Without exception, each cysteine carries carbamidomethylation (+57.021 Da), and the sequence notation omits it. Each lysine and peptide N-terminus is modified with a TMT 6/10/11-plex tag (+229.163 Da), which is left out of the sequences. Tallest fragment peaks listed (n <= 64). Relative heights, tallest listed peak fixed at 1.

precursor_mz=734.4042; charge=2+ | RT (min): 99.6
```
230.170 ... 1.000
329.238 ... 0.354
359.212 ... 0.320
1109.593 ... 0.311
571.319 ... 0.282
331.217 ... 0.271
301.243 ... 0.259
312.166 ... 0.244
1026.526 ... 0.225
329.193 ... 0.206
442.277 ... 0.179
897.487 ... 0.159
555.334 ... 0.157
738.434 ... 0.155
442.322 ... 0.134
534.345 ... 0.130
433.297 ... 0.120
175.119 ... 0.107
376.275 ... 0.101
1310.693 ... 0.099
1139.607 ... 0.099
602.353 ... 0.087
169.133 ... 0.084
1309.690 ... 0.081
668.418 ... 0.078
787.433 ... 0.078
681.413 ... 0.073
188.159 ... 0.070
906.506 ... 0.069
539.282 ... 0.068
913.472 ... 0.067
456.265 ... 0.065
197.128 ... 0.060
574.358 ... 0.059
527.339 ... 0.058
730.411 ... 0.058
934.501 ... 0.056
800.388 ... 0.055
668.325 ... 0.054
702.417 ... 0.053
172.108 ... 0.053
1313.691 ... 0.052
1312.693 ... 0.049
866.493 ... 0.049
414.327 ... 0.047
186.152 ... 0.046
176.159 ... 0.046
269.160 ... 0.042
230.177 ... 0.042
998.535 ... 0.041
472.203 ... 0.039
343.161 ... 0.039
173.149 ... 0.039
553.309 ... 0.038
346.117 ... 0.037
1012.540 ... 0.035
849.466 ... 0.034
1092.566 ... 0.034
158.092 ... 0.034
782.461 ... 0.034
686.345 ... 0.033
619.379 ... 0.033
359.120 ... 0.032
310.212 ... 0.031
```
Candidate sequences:
1. EPVLNDELPGR (prob. 99%)
Theoretical neutral mass: 1466.7932 Da
Precursor mass error: +0.4 ppm
Backbone bonds with an ion: 9 of 10
Neutral mass: 1466.794 Da
Stretches of unproven order: P9-G10
Fragment annotation: y1-NH3 at 158.09; internal-PV-CO at 169.13; y1 at 175.12; internal-PV at 197.13; cleaved tag at 230.17; internal-PVL at 310.21; y3-NH3 at 312.17; y3 at 329.19; a1 at 331.22; internal-LND at 343.16; internal-NDE at 359.12; b1 at 359.21; y4 at 442.28; b2 at 456.27; internal-LNDE at 472.20; a3 at 527.34; internal-PVLND at 539.28; y5-H2O at 553.31; b3 at 555.33; y5 at 571.32; internal-PVLNDE at 668.33; b4 at 668.42; y6 at 686.35; b5 at 782.46; y7 at 800.39; b6 at 897.49; y8 at 913.47; a7 at 998.54; y9 at 1012.54; b7 at 1026.53; y10-NH3 at 1092.57; y10 at 1109.59; b8 at 1139.61
Probable co-eluting peptide: VICQGFTGK, 2+, precursor 734.42. Ions: y1 at 376.28; y2 at 433.30; b2 at 442.32; y3 at 534.35; b3 at 602.35; y4 at 681.41; b4 at 730.41; y5 at 738.43; b5 at 787.43; y6 at 866.49; b6 at 934.50

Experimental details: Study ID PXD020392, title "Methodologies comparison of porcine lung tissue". The sample is from Sus scrofa domesticus. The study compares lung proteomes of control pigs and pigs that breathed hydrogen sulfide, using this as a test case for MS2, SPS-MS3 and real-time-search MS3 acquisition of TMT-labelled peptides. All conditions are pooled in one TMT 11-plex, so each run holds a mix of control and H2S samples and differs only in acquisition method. Proteolysis: trypsin. The mass spectrometer used was Orbitrap Fusion Lumos, with HCD as the fragmentation method.